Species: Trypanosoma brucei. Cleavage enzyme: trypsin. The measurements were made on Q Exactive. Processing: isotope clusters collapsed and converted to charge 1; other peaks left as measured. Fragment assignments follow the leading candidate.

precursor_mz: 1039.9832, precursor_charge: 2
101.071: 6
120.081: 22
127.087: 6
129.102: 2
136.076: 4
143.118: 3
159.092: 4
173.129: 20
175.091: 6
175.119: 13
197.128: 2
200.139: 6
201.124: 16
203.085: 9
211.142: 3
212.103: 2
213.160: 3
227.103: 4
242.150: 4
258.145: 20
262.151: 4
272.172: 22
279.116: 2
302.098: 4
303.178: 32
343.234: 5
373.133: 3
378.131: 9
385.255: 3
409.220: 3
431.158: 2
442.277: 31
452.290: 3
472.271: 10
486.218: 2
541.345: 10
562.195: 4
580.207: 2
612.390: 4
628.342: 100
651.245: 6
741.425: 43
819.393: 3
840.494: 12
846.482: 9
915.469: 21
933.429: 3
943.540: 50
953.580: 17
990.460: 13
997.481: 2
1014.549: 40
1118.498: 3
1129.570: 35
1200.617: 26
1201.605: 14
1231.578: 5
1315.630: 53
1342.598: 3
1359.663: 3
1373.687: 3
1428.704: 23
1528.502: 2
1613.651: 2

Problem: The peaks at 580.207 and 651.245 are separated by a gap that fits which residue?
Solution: A residue mass of 71.037, that of alanine (A), matches the observed gap of 71.038.

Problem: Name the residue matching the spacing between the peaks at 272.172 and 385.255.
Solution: Gap of 113.083 observed, consistent with residue mass 113.084 for leucine or isoleucine (L/I).

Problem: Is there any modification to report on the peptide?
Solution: Modified: yes (propionamide on C12).

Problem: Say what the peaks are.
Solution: [(120.081, "imm F"), (175.091, "a2"), (175.119, "y1"), (203.085, "b2"), (211.142, "internal-LP"), (272.172, "y2"), (279.116, "internal-MF"), (302.098, "internal-DDA"), (378.131, "internal-FDD"), (385.255, "y3"), (442.277, "y4"), (541.345, "y5"), (562.195, "b5-H2O"), (580.207, "b5"), (612.390, "y6"), (651.245, "b6"), (741.425, "y7"), (915.469, "y8"), (1014.549, "y9"), (1129.570, "y10"), (1200.617, "y11"), (1315.630, "y12"), (1428.704, "y13")]

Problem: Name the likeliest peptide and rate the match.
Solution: AMFDDALDADVC(pam)EAVGLPR
Chance of being right: 90%
Alternative assignments: none in contention

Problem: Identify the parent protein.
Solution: Flagellar attachment zone protein 1 conserved domain-containing protein (1F7.250, Q586D0), residues 1729 to 1747.